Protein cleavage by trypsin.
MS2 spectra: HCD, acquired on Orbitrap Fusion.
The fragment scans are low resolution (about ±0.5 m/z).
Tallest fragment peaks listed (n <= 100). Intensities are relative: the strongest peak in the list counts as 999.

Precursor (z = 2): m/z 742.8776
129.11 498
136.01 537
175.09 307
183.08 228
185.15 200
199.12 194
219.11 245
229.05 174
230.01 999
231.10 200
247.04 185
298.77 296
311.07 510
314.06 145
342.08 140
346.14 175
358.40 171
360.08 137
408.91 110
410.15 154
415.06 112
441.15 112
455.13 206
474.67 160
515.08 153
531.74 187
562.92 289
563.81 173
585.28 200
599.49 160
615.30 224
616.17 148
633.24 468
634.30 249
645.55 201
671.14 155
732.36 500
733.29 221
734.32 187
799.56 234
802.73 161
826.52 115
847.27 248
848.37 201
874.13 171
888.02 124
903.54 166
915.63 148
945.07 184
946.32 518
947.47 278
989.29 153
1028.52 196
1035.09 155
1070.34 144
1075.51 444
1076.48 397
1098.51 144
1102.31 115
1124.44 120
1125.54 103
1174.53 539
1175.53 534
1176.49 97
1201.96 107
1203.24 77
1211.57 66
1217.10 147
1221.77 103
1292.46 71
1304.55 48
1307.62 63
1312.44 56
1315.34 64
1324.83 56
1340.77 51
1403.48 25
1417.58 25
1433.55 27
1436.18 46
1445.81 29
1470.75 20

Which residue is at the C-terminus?
Arginine, R.

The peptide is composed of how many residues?
Residues: 12.

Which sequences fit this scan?
YM[+15.9949]VEVDVPFLTR
Conf.: 0.99

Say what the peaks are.
175.09 -> y1; 633.24 -> y5; 732.36 -> y6; 847.27 -> y7; 946.32 -> y8; 1075.51 -> y9; 1174.53 -> y10; 311.07 -> b2; 410.15 -> b3; 615.30 -> y5-H2O; 1304.55 -> y11-NH3; 1292.46 -> b11-H2O; 634.30 -> y5 isotope; 733.29 -> y6 isotope; 947.47 -> y8 isotope

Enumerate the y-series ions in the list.
y1, y5, y6, y7, y8, y9 and y10.

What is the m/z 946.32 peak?
At m/z 946.32: y8, corresponding to the last 8 residues (VDVPFLTR), charge 1+.

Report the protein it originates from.
MGC82636 protein (MGC82636, Q6GPT0), residues 21 to 32.